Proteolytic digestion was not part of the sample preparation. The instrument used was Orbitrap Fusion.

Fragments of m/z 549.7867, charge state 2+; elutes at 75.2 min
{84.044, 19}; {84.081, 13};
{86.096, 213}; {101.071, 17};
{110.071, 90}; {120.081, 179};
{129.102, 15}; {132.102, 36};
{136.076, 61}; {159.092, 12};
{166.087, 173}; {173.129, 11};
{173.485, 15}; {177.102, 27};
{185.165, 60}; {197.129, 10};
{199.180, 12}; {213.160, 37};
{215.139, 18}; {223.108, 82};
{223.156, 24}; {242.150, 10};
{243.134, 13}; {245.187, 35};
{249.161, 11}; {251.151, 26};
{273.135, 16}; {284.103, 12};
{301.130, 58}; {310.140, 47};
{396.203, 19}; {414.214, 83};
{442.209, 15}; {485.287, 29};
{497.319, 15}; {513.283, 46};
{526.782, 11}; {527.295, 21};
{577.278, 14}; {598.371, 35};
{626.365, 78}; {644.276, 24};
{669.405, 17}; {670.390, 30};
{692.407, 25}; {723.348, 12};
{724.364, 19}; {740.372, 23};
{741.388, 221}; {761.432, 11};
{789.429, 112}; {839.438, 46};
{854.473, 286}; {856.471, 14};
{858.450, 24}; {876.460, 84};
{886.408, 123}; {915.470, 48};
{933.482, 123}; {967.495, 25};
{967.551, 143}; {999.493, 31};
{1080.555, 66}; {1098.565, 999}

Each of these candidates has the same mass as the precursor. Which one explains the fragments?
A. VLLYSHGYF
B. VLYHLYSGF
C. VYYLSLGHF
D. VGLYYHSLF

It's B: VLYHLYSGF.

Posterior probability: 0.99
Annotated peaks: precursor (1098.57), immonium L/I (86.10), immonium F (120.08), y1 (166.09), b8 (933.48), y7 (886.41), b6 (789.43), immonium H (110.07), b7 (876.46), internal LYH (414.21), y2 (223.11), b5 (626.37), immonium Y (136.08), a2 (185.17), b8-H2O (915.47), y3 (310.14), b4 (513.28), b2 (213.16), a5 (598.37), y8 (999.49), a4 (485.29), b7-H2O (858.45), internal LYHL (527.30), internal YHLY (577.28), y6 (723.35), a6 (761.43)